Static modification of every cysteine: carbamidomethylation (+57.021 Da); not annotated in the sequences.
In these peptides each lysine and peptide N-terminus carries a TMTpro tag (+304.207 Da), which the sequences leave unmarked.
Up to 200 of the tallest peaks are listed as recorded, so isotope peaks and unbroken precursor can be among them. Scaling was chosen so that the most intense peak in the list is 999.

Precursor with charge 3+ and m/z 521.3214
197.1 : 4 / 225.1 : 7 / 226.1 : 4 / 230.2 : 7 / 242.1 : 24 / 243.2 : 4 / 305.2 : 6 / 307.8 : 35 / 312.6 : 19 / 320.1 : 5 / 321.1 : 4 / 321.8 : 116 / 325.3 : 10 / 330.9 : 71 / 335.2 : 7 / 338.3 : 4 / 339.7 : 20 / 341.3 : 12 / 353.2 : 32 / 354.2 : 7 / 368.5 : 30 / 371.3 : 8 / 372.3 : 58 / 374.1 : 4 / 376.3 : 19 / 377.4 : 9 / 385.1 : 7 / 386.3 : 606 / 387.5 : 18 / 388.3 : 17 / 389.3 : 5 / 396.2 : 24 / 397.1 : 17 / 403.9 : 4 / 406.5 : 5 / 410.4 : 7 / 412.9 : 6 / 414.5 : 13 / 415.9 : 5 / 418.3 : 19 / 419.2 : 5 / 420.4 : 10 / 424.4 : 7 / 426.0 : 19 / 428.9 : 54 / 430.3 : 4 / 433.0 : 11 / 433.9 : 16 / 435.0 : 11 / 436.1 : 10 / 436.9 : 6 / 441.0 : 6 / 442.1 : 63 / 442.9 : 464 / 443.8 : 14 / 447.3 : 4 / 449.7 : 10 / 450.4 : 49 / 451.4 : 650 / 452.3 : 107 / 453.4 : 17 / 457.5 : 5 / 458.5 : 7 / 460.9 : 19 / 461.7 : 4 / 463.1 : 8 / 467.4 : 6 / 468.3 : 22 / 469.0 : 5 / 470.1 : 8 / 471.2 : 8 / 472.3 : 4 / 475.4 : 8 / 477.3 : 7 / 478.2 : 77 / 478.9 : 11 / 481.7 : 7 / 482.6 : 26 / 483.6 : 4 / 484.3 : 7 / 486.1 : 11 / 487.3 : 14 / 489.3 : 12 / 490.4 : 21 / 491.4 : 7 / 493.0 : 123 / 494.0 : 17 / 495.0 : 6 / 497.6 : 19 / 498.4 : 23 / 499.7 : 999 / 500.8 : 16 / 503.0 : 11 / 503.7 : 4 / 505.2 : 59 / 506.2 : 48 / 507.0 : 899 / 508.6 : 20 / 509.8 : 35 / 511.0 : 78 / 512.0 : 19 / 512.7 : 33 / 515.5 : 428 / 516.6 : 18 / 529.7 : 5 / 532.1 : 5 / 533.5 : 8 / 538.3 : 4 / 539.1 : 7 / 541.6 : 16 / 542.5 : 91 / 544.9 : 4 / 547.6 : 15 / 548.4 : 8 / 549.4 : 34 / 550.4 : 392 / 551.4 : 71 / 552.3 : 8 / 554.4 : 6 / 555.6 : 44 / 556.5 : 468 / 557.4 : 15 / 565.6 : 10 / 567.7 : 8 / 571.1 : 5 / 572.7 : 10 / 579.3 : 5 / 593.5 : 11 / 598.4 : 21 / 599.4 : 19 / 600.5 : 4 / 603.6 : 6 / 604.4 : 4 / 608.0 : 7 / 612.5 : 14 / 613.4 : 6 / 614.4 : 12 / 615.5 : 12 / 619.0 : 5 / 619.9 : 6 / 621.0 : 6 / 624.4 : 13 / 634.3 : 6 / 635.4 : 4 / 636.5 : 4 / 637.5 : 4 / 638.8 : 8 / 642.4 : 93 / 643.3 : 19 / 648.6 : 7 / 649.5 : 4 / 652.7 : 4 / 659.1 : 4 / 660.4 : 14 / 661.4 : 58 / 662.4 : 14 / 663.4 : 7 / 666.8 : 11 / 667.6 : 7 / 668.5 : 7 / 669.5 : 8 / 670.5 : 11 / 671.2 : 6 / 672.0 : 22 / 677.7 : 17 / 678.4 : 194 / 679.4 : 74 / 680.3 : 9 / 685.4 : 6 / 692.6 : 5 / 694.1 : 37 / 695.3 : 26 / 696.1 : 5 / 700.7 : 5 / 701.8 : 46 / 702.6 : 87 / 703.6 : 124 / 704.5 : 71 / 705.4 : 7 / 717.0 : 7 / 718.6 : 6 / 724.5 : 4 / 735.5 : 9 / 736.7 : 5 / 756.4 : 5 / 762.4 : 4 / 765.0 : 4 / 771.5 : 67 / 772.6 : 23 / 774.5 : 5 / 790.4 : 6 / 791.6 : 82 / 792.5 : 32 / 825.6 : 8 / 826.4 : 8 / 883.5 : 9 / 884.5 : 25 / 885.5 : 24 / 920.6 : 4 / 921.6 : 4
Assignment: ISHELQVK (99%)
Modified residues: only the fixed ones | Calculated monoisotopic mass: 1560.9485 Da | Precursor mass error: -3.9 ppm | Backbone bonds with an ion: 5 of 7 | Stretches of unproven order: I1-H3
Fragment annotation: 507.0: b_6++ | 451.4: y_1 | 386.3: b_4++ | 556.5: b_7++ | 442.9: b_5++ | 515.5: precursor-H2O+++ | 550.4: y_2 | 678.4: y_3 | 321.8: b_3++ | 452.3: y_1 isotope | 642.4: b_3 | 791.6: y_4 | 679.4: y_3 isotope | 551.4: y_2 isotope | 771.5: b_4 | 792.5: y_4 isotope | 884.5: b_5 | 396.2: y_4++ | 772.6: b_4 isotope | 643.3: b_3 isotope

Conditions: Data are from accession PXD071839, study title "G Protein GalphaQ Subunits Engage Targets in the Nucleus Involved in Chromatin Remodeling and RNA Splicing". Taxon: Homo sapiens. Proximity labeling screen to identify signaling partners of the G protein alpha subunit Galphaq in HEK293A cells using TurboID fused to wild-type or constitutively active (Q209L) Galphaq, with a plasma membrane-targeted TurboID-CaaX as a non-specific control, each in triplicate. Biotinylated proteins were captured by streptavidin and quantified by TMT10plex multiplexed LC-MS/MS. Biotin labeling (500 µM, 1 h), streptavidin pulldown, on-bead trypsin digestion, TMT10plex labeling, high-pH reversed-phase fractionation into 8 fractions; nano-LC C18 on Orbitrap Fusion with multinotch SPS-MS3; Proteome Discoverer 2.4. Sample details: strain: HEK293A; material: cells; extract: streptavidin pulldown of biotinylated proteins; multiplexed conditions: Galphaq(Q209L)-TurboID, Galphaq(wild type)-TurboID, TurboID-CaaX control. The protease here was trypsin. For these measurements the instrument was Orbitrap Fusion and fragmentation was done by CID. The fragment scans are low resolution (about ±0.5 m/z).